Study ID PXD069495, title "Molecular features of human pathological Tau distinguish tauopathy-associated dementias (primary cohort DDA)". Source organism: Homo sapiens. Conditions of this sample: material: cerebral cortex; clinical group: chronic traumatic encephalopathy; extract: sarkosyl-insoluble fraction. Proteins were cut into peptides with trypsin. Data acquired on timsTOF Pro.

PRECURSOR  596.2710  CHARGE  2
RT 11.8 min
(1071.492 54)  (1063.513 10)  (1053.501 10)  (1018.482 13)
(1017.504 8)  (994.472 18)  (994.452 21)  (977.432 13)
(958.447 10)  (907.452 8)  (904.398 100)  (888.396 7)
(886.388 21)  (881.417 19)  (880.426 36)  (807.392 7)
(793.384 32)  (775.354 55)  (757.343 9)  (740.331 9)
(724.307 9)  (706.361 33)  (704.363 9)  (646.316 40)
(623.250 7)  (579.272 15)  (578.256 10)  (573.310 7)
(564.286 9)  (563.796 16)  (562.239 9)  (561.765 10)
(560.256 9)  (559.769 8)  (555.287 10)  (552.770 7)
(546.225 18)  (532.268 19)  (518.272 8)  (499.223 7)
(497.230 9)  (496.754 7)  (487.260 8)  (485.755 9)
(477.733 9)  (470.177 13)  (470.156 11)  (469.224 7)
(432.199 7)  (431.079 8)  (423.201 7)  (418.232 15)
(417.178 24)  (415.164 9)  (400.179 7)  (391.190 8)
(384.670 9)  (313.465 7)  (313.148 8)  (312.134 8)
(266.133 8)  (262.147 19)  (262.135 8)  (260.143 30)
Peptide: C[Propionamide]IEENNGVDK, 65% or C[Propionamide]LEENNGVDK, 30%
Mass alone cannot separate the I and L versions.
Identified fragments for the leading candidate:
| m/z | ion |
|---|---|
| 904.398 | y(8) |
| 775.354 | y(7) |
| 646.316 | y(6) |
| 260.143 | a(2) |
| 417.178 | b(3) |
| 886.388 | y(8)-H2O |
| 532.268 | y(5) |
| 546.225 | b(4) |
| 418.232 | y(4) |
| 757.343 | y(7)-H2O |
| 1017.504 | y(9) |
| 262.135 | y(2) |